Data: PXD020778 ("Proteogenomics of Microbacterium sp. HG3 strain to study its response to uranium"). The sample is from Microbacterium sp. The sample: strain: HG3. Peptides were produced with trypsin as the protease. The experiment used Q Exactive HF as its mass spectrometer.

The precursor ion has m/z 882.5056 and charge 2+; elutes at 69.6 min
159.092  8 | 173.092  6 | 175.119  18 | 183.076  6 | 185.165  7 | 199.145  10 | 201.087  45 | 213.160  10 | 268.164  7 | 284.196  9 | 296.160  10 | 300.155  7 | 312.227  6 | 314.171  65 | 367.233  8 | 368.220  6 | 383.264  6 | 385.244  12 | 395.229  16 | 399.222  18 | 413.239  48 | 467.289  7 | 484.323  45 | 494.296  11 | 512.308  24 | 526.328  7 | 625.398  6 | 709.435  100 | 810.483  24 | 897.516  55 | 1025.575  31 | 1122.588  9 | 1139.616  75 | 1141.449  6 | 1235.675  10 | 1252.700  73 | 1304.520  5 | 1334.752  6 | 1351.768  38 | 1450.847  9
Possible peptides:
- EAIVVLNQSTPGAPLVR 99%
Modified residues: none
Calculated monoisotopic mass: 1762.9941 Da
Explained intensity: 91%
Backbone bonds with an ion: 11 of 16
Residues the ladder does not order: E1-A2, P11-A13, P14-V16
Fragment assignments: y1+ 175.12, y4+ 484.32, y7+ 709.44, y8+ 810.48, y9+ 897.52, y10+ 1025.58, y11+ 1139.62, y12+ 1252.70, y13+ 1351.77, y14+ 1450.85, b2+ 201.09, b3+ 314.17, b4+ 413.24, b5+ 512.31, b6+ 625.40, y11-NH3+ 1122.59, y12-NH3+ 1235.68, y13-NH3+ 1334.75, b2-H2O+ 183.08, b3-H2O+ 296.16, b4-H2O+ 395.23, b5-H2O+ 494.30, a2+ 173.09, a4+ 385.24, int IV-CO 185.17, int VV 199.15, int IV 213.16, int AIV 284.20, int IVV 312.23, int AIVV 383.26